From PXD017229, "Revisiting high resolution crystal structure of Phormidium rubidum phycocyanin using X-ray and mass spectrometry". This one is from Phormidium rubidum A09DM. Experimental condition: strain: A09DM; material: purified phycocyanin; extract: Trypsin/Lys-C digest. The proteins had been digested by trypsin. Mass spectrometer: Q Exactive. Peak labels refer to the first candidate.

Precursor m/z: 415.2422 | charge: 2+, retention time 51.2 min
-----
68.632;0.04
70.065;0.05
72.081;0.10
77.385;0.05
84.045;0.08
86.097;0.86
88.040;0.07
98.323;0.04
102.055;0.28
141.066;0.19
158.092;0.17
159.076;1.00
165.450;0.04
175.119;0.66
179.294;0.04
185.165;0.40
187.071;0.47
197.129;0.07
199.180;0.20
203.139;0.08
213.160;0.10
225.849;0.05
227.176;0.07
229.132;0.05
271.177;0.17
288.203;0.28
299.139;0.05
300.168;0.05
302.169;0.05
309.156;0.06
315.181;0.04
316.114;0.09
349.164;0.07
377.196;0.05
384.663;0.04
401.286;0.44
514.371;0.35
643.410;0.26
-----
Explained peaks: a2 = 159.076; immonium L/I = 86.097; y1 = 175.119; b2 = 187.071; y3 = 401.286; y4 = 514.371; immonium E = 102.055; y2 = 288.203; y5 = 643.410; int II-CO = 199.180; y2-NH3 = 271.177; y1-NH3 = 158.092; b3 = 316.114; immonium E-H2O = 84.045; a1 = 88.040; int II = 227.176
Hits:
#1 DAEIILR	98%
Mods: none
Chemical formula: C36H64N10O12
Matched intensity: 76%
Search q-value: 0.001
Precursor neutral mass: 828.470 Da
Order not fixed by the main ion series: D1-A2